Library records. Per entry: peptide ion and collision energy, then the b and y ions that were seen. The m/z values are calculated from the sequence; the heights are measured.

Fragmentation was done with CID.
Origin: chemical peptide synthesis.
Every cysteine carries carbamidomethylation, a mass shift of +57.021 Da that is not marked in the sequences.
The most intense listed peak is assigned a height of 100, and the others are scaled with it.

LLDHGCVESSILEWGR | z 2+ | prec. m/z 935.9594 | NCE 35
mass: 342.2024; height: 1; ion: b3
mass: 418.2197; height: 31; ion: y3
mass: 479.2613; height: 12; ion: b4
mass: 506.2318; height: 1; ion: b9^2
mass: 536.2827; height: 12; ion: b5
mass: 547.2623; height: 18; ion: y4
mass: 660.3464; height: 24; ion: y5
mass: 662.8319; height: 1; ion: b12^2
mass: 668.3217; height: 7; ion: y11^2
mass: 696.3134; height: 15; ion: b6
mass: 765.3619; height: 100; ion: y13^2
mass: 773.4304; height: 7; ion: y6
mass: 795.3818; height: 21; ion: b7
mass: 820.3929; height: 1; ion: b14^2
mass: 822.8754; height: 65; ion: y14^2
mass: 848.9036; height: 2; ion: b15^2
mass: 860.4625; height: 17; ion: y7
mass: 879.4174; height: 26; ion: y15^2
mass: 924.4244; height: 18; ion: b8
mass: 947.4945; height: 37; ion: y8
mass: 1011.4564; height: 8; ion: b9
mass: 1076.5371; height: 48; ion: y9
mass: 1098.4884; height: 6; ion: b10
mass: 1175.6055; height: 27; ion: y10
mass: 1211.5725; height: 10; ion: b11
mass: 1324.6566; height: 15; ion: b12
mass: 1335.6361; height: 32; ion: y11
mass: 1392.6576; height: 73; ion: y12
mass: 1453.6991; height: 26; ion: b13
mass: 1529.7166; height: 2; ion: y13
mass: 1639.7784; height: 11; ion: b14
mass: 1644.7435; height: 2; ion: y14
mass: 1696.7999; height: 1; ion: b15

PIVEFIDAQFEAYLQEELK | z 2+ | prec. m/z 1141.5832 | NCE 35
mass: 389.2395; height: 4; ion: y3
mass: 439.2551; height: 17; ion: b4
mass: 518.2820; height: 17; ion: y4
mass: 586.3235; height: 32; ion: b5
mass: 646.3406; height: 24; ion: y5
mass: 699.4076; height: 32; ion: b6
mass: 759.4247; height: 51; ion: y6
mass: 814.4345; height: 36; ion: b7
mass: 885.4716; height: 27; ion: b8
mass: 922.4880; height: 63; ion: y7
mass: 986.9806; height: 4; ion: y16^2
mass: 993.5251; height: 62; ion: y8
mass: 1013.5302; height: 50; ion: b9
mass: 1036.5148; height: 6; ion: y17^2
mass: 1093.0568; height: 1; ion: y18^2
mass: 1122.5677; height: 57; ion: y9
mass: 1160.5986; height: 18; ion: b10
mass: 1269.6361; height: 100; ion: y10
mass: 1289.6412; height: 25; ion: b11
mass: 1360.6783; height: 34; ion: b12
mass: 1397.6947; height: 57; ion: y11
mass: 1468.7318; height: 59; ion: y12
mass: 1523.7417; height: 27; ion: b13
mass: 1583.7588; height: 86; ion: y13
mass: 1636.8257; height: 18; ion: b14
mass: 1696.8429; height: 31; ion: y14
mass: 1764.8843; height: 11; ion: b15
mass: 1843.9113; height: 17; ion: y15
mass: 1893.9269; height: 6; ion: b16
mass: 1972.9539; height: 9; ion: y16

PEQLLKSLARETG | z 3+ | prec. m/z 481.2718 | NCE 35
mass: 177.0870; height: 2; ion: y2
mass: 227.1026; height: 24; ion: b2
mass: 323.6796; height: 3; ion: y6^2
mass: 355.1612; height: 34; ion: b3
mass: 367.1956; height: 10; ion: y7^2
mass: 398.7318; height: 20; ion: b7^2
mass: 431.2431; height: 24; ion: y8^2
mass: 455.2738; height: 8; ion: b8^2
mass: 462.2307; height: 18; ion: y4
mass: 468.2453; height: 29; ion: b4
mass: 487.7851; height: 5; ion: y9^2
mass: 533.2678; height: 86; ion: y5
mass: 544.3271; height: 15; ion: y10^2
mass: 568.8430; height: 3; ion: b10^2
mass: 581.3293; height: 50; ion: b5
mass: 608.3564; height: 59; ion: y11^2
mass: 633.3643; height: 6; ion: b11^2
mass: 646.3519; height: 48; ion: y6
mass: 672.8777; height: 50; ion: y12^2
mass: 683.8881; height: 4; ion: b12^2
mass: 709.4243; height: 20; ion: b6
mass: 733.3839; height: 100; ion: y7
mass: 796.4564; height: 2; ion: b7
mass: 861.4789; height: 9; ion: y8
mass: 974.5629; height: 2; ion: y9